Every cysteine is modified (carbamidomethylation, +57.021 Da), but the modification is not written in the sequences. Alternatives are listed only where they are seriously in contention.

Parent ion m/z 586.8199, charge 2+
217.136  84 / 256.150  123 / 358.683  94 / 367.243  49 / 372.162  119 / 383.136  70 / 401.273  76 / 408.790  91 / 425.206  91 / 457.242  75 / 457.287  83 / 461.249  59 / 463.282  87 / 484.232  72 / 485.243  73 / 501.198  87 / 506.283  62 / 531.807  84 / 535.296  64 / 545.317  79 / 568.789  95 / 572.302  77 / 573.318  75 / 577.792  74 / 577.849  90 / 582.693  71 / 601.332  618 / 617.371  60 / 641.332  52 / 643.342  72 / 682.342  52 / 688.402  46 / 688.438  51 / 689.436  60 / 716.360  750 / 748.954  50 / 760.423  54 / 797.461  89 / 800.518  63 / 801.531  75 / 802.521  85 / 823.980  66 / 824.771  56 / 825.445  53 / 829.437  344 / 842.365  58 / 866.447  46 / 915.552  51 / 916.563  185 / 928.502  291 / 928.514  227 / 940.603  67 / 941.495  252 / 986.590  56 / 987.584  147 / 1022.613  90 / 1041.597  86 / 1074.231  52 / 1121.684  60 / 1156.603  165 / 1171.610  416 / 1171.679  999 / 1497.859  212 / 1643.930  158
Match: MLVIDPDK[hydroxyisobutyryl]R [90%]
PTMs: hydroxyisobutyrylation on K8
Formula: C51H89N13O16S
Precursor mass error: -1.6 ppm
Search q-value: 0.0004
From protein: Mitogen-activated protein kinase 9 (Mapk9, Q9WTU6)
Location: 301-309
Organism: Mus musculus
Matched peaks:
217.136  84 "a2" / 256.150  123 "n/a" / 358.683  94 "y5^2+" / 367.243  49 "n/a" / 372.162  119 "n/a" / 383.136  70 "n/a" / 401.273  76 "n/a" / 408.790  91 "n/a" / 425.206  91 "n/a" / 457.242  75 "n/a" / 457.287  83 "b4" / 461.249  59 "n/a" / 463.282  87 "n/a" / 484.232  72 "n/a" / 485.243  73 "n/a" / 501.198  87 "n/a" / 506.283  62 "n/a" / 531.807  84 "n/a" / 535.296  64 "n/a" / 545.317  79 "n/a" / 568.789  95 "n/a" / 572.302  77 "n/a" / 573.318  75 "n/a" / 577.792  74 "n/a" / 577.849  90 "n/a" / 582.693  71 "n/a" / 601.332  618 "y4" / 617.371  60 "n/a" / 641.332  52 "n/a" / 643.342  72 "n/a" / 682.342  52 "n/a" / 688.402  46 "n/a" / 688.438  51 "n/a" / 689.436  60 "n/a" / 716.360  750 "y5" / 748.954  50 "n/a" / 760.423  54 "n/a" / 797.461  89 "n/a" / 800.518  63 "n/a" / 801.531  75 "n/a" / 802.521  85 "n/a" / 823.980  66 "n/a" / 824.771  56 "n/a" / 825.445  53 "n/a" / 829.437  344 "y6" / 842.365  58 "n/a" / 866.447  46 "n/a" / 915.552  51 "n/a" / 916.563  185 "n/a" / 928.502  291 "n/a" / 928.514  227 "y7" / 940.603  67 "n/a" / 941.495  252 "n/a" / 986.590  56 "n/a" / 987.584  147 "n/a" / 1022.613  90 "n/a" / 1041.597  86 "y8" / 1074.231  52 "n/a" / 1121.684  60 "n/a" / 1156.603  165 "n/a" / 1171.610  416 "n/a" / 1171.679  999 "n/a" / 1497.859  212 "n/a" / 1643.930  158 "n/a"

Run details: Sample source (organism): Mus musculus. Sample details: material: kidney. Proteins were subjected to digestion with trypsin. Measurements were performed with timsTOF Pro as the instrument. Fragment peaks have been charge-reduced to 1+ wherever their charge could be determined.